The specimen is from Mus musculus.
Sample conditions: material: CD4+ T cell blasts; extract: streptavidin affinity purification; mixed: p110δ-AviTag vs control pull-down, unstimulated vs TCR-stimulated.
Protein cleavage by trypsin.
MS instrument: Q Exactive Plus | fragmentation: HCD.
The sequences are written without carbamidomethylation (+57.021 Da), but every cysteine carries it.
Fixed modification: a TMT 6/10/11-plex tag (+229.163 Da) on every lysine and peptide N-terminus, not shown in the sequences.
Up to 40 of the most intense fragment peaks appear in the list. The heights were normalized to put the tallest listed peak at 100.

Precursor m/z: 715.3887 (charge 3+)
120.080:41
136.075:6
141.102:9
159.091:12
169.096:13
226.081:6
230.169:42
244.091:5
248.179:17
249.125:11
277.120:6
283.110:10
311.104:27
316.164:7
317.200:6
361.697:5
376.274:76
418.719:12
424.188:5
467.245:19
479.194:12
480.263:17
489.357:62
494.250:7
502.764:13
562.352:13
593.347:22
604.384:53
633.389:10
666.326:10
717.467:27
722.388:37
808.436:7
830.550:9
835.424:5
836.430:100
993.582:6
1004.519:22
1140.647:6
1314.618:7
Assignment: SYLENPAFM[+31.9898]LLDLK
Estimated confidence: 0.90
PTMs: dioxidation on M9; Precursor mass error: -9.2 ppm; Explained intensity: 84%; Backbone bonds with an ion: 12 of 13; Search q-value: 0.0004; Taxon: Mus musculus; Neutral mass: 2143.144 Da
Peak annotations:
mz,ion
120.08,imm F
136.08,imm Y
141.10,int(PA-CO)
169.10,int(PA)
226.08,int(EN-H2O)
230.17,whole tag
244.09,int(EN)
249.13,int(M[+31.9898]L-CO)
277.12,int(M[+31.9898]L)
283.11,int(FM[+31.9898]-CO)
311.10,int(FM[+31.9898])
316.16,int(PAF)
317.20,b1
376.27,y1
424.19,int(FM[+31.9898]L)
479.19,int(PAFM[+31.9898])
480.26,b2
489.36,y2
593.35,b3
604.38,y3
717.47,y4
722.39,b4
808.44,a5
830.55,y5
836.43,b5
993.58,y6
1004.52,b7
1140.65,y7
1314.62,b9